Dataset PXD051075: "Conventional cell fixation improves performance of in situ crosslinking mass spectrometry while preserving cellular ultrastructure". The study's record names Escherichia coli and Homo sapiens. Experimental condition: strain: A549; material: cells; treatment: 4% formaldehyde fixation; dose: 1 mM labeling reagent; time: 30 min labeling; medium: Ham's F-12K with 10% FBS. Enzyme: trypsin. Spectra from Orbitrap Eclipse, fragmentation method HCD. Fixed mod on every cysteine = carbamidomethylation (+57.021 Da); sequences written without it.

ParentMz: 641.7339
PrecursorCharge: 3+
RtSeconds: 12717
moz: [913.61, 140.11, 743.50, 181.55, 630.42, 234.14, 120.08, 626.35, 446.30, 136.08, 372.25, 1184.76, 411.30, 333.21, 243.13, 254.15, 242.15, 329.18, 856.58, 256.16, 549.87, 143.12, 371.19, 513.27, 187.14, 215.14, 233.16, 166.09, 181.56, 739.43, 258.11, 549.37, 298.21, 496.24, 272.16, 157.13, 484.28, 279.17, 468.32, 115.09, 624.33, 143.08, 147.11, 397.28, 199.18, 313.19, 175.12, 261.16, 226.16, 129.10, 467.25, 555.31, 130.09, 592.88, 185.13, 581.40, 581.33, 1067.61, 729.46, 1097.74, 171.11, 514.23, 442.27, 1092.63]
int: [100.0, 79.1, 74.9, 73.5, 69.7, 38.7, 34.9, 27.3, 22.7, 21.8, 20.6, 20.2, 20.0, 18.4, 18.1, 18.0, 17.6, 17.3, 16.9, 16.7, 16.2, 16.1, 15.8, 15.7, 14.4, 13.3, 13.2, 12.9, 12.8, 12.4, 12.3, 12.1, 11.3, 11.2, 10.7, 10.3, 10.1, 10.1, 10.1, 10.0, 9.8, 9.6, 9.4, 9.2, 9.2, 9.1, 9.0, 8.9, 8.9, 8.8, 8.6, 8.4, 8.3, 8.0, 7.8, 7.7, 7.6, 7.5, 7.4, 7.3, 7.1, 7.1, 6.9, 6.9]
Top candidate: AALQELLSK[Propionyl]GLIK[Propionyl]LVSK - highly likely
Mods: propionylation on K9 and propionylation on K13
Calculated mass: 1922.1816 Da
Protein: Small ribosomal subunit protein eS25 (RPS25, P62851)
Position in protein: 86-102
Taxon: Homo sapiens
Residues whose order the peaks leave open: Q4-E5
Annotated peaks: y8 at 913.61 | y6 at 743.50 | y5 at 630.42 | y2 at 234.14 | b6 at 626.35 | y4 at 446.30 | y6^2+ at 372.25 | y10 at 1184.76 | int LIK[Propionyl] at 411.30 | y3 at 333.21 | int EL at 243.13 | int SK[Propionyl]-18 at 254.15 | int LQ at 242.15 | int SK[Propionyl]G at 329.18 | y7 at 856.58 | b3 at 256.16 | y9^2+ isotope at 549.87 | int GL-28 at 143.12 | int LQE at 371.19 | b5 at 513.27 | y4-17^2+ at 215.14 | b7 at 739.43 | int QE at 258.11 | y9^2+ at 549.37 | int IK[Propionyl] at 298.21 | b5-17 at 496.24 | int SK[Propionyl] at 272.16 | int AL-28 at 157.13 | int LQEL at 484.28 | int K[Propionyl]GLI at 468.32 | a2 at 115.09 | b2 at 143.08 | y1 at 147.11 | int K[Propionyl]LV at 397.28 | int ALQ at 313.19 | y1-18 at 129.10 | y1-17 at 130.09 | y10^2+ at 592.88 | int AL at 185.13 | b10 at 1067.61 | int GL at 171.11 | int LSK[Propionyl]G at 442.27